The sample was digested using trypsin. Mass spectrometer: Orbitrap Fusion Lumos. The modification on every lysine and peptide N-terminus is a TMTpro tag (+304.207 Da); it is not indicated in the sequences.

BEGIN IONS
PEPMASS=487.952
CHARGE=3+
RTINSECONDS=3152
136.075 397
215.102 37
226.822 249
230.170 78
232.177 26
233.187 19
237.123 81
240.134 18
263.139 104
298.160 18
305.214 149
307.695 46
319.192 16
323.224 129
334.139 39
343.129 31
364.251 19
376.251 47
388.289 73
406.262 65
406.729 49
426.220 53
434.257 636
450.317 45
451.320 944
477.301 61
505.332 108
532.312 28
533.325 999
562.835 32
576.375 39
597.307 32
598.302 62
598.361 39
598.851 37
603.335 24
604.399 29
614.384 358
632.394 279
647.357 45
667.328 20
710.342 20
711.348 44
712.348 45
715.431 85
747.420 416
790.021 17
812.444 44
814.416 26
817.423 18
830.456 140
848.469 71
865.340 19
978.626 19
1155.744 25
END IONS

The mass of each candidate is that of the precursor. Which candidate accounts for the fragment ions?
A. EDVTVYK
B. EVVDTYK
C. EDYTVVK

The peptide is EVVDTYK (B).

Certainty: confident, 99%
Matched peaks: 451.32 = y1; 614.38 = y2; 307.70 = y2++; 715.43 = y3; 830.46 = y4; 434.26 = b1; 533.33 = b2; 632.39 = b3; 747.42 = b4; 848.47 = b5; 812.44 = y4-H2O; 406.73 = y4-H2O++; 406.26 = a1; 505.33 = a2; 604.40 = a3; 215.10 = int VD; 136.08 = imm. Y; 305.21 = whole tag